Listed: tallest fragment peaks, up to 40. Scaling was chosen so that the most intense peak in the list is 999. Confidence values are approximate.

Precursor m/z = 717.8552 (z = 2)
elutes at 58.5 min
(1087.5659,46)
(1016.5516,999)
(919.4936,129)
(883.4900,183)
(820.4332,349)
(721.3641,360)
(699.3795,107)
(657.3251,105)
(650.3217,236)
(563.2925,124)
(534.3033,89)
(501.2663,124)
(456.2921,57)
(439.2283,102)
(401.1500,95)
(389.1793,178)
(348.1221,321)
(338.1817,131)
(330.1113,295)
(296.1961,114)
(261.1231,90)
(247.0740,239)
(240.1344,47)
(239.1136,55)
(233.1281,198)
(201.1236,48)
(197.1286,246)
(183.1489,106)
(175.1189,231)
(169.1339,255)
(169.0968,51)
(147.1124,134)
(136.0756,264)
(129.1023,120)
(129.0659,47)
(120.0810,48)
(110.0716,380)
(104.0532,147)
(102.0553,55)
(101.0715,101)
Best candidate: MDTAPVVASPYQR
Probability correct: 99%
Modifications: none | Backbone bonds with an ion: 9 of 12 | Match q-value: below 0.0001 | Source protein: Zinc finger matrin-type protein 4 (ZMAT4, Q9H898) | Location: 128-140 | Species: Homo sapiens
Interpreted peaks: y9 1016.5516 | y6 721.3641 | y7 820.4332 | b3 348.1221 | b3-H2O 330.1113 | imm. Y 136.0756 | internal-PV-CO 169.1339 | internal-PV 197.1286 | b2 247.0740 | y5 650.3217 | y1 175.1189 | internal-PY-CO 233.1281 | internal-PYQ 389.1793 | imm. M 104.0532 | y8 919.4936 | y4 563.2925 | internal-PVV 296.1961 | imm. Q 101.0715 | b4-H2O 401.1500 | internal-PY 261.1231 | internal-AP 169.0968

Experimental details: The specimen is from Homo sapiens. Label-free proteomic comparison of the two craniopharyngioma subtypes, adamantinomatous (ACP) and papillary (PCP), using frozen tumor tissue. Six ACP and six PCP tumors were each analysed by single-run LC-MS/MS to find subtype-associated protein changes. Sample details: material: tumor tissue; clinical group: adamantinomatous craniopharyngioma. Protease: trypsin. Fragmentation was carried out by HCD, with Q Exactive Plus as the instrument.